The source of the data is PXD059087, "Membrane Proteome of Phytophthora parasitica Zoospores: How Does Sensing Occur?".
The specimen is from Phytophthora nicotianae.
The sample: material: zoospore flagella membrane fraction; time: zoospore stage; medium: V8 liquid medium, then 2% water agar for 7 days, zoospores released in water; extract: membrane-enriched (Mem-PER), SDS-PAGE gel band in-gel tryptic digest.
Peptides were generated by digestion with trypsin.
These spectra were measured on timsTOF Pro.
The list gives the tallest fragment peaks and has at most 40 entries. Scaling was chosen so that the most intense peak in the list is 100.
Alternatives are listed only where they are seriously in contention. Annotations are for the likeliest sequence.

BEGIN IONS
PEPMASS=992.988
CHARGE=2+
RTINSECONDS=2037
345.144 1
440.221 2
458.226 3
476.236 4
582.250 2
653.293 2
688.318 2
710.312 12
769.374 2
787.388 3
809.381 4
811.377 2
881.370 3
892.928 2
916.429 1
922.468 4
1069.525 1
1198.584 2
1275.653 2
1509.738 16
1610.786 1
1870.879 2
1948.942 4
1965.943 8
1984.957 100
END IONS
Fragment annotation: y4 at 582.250, y5 at 653.293, y6 at 710.312, y7 at 809.381, y8 at 922.468, y9 at 1069.525, y10 at 1198.584, y13 at 1509.738, y14 at 1610.786, y16²⁺ at 892.928, b5 at 476.236, b7 at 688.318, b8 at 787.388, b9 at 916.429, b12 at 1275.653, b5-H2O at 458.226, b8-H2O at 769.374, p at 1984.957
First choice: ISSSTPDVEFLVGAEYDR (prob. 0.99)
Modifications: none | Monoisotopic mass: 1983.9426 Da | Explained intensity: 88% | Bonds covered: 11 of 17 | Precursor neutral mass: 1983.961 Da